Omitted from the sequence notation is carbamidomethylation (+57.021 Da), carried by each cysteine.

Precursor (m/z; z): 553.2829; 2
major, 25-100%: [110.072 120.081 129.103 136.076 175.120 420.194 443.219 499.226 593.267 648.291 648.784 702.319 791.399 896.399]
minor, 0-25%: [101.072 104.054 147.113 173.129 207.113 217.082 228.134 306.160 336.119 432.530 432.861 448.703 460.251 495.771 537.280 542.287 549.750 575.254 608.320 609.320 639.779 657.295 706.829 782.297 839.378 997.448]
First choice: DAKDAVDLMK [90%]
Formula: C46H80N12O17S | Monoisotopic mass: 1104.5485 Da | Precursor error: +2.5 ppm | Matched intensity: 14% | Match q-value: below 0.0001 | Protein's organism: Mus musculus | Order not fixed by the main ion series: D4-M9
Marked peaks: 147.113 (y1 +K) | 791.399 (y7) | 460.251 (y8++ +K) | 495.771 (y9++ +A) | 129.103 (y1-H2O) | 104.054 (immonium M)
Likely interfering peptide: YGDSEFTVQSTTGHCVHMR (4+, m/z 553.75): 175.120 (y1) | 306.160 (y2) | 336.119 (b3) | 443.219 (y3) | 542.287 (y4) | 702.319 (y5) | 839.378 (y6) | 896.399 (y7) | 997.448 (y8)

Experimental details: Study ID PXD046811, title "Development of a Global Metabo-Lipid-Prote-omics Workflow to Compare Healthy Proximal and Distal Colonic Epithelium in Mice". In terms of species, the sample is from Mus musculus. Sample conditions: genotype: wild type; health: healthy. Enzyme: trypsin. Data were collected with HCD fragmentation on Q Exactive HF-X.